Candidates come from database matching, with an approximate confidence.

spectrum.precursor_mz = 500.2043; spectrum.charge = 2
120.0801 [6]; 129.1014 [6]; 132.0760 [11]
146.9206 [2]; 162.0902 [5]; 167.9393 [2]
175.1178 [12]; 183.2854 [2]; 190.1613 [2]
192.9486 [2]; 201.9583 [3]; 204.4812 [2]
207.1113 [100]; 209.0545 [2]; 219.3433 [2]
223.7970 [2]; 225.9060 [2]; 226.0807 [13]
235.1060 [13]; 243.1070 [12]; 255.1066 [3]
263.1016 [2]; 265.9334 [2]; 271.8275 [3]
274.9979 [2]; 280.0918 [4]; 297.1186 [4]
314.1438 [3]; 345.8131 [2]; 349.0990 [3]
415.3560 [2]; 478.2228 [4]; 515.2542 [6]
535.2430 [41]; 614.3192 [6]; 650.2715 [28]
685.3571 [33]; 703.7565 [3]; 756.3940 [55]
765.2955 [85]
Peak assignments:
y1	175.1178
y4	478.2228
y5	535.2430
y6	650.2715
y7	765.2955
b2	235.1060
a2	207.1113
internal-FD	263.1016
immonium F	120.0801
Peptide: SFDDGTSDR (very high, 99%)
Protein match: Large ribosomal subunit protein eL27y (RPL27B, Q8LCL3)
Taxon: Arabidopsis thaliana
Neutral mass: 998.394 Da
Residues whose order the peaks leave open: S1-F2, T6-D8

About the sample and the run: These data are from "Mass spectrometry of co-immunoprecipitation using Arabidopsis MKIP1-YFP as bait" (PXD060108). Organism(s): Arabidopsis thaliana. Digest: trypsin. MS instrument: Q Exactive. Fragment m/z values are singly charged equivalents where a charge could be assigned, and as recorded otherwise.